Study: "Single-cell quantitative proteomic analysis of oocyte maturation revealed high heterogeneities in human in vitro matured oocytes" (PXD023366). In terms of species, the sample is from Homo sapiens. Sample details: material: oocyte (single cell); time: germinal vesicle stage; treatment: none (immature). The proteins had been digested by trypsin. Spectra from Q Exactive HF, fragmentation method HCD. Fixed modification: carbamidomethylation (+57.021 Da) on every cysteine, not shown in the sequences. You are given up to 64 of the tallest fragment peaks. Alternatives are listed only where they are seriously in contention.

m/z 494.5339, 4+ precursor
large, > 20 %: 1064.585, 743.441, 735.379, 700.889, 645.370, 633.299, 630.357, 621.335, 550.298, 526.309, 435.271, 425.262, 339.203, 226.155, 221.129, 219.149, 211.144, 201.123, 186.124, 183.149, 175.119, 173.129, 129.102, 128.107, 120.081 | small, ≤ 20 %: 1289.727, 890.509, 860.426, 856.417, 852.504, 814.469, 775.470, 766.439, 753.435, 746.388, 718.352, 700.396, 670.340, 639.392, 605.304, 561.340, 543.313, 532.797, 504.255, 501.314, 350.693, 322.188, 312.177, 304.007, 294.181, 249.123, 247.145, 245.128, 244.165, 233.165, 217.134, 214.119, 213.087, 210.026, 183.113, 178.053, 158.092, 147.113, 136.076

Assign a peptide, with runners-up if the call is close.
VTFPLQPKPDVNLTIHR
Confidence: almost certain

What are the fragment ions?
120.08 → imm F
158.09 → y1-NH3
173.13 → a2
175.12 → y1
183.11 → b2-H2O
201.12 → b2
312.18 → y2
339.20 → int(PLQ)
425.26 → y3
526.31 → y4
532.80 → y9++
543.31 → y14+++
639.39 → y5
645.37 → y11++
700.40 → y12-H2O++
700.89 → y12-NH3++
753.44 → y6
814.47 → y14++
852.50 → y7
1064.59 → y9
1289.73 → y11

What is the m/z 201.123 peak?
Assignment for m/z 201.123: b2, i.e. the first 2 residues (VT), charge 1+.

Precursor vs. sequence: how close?
Theoretical m/z = 494.5335, thus error = +0.7 ppm.

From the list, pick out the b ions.
b2.

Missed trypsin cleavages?
No site was missed.